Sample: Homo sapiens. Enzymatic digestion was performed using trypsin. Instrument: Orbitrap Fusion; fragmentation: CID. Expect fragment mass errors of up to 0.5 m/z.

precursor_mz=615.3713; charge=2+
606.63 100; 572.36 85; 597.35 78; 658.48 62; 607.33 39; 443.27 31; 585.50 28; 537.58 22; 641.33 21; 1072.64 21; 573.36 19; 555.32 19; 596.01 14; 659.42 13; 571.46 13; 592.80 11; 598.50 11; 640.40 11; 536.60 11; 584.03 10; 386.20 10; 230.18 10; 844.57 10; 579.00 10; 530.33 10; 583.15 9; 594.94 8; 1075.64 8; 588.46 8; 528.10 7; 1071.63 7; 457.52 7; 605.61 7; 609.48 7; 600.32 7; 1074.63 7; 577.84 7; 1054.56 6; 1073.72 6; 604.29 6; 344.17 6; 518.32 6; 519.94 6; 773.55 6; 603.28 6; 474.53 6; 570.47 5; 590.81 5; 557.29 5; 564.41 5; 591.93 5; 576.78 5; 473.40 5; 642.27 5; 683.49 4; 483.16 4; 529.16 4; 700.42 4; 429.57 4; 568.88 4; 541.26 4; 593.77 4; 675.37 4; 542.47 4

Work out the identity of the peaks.
473.40 (y2+); 530.33 (y3+); 658.48 (y4+); 773.55 (y5+); 844.57 (y6+); 386.20 (b1+); 572.36 (b3+); 700.42 (b4+); 640.40 (y4-H2O+); 641.33 (y4-NH3+); 555.32 (b3-NH3+); 606.63 (p-H2O++); 607.33 (p-NH3++); 573.36 (b3+ iso1); 642.27 (y4-NH3+ iso1); 659.42 (y4+ iso1)

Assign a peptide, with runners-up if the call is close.
[TMT6plex]-RADQGPK[TMT6plex]
Chance of being right: 0.95

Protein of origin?
Eukaryotic translation initiation factor 4 gamma 3 (EIF4G3, O43432), residues 988 to 994.

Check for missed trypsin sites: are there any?
The number of missed sites is 1: after R1.

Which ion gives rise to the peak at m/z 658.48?
At m/z 658.48 the ion is y4+, which denotes the last 4 residues (QGPK), charge 1+.

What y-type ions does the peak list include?
y2, y3, y4, y5 and y6.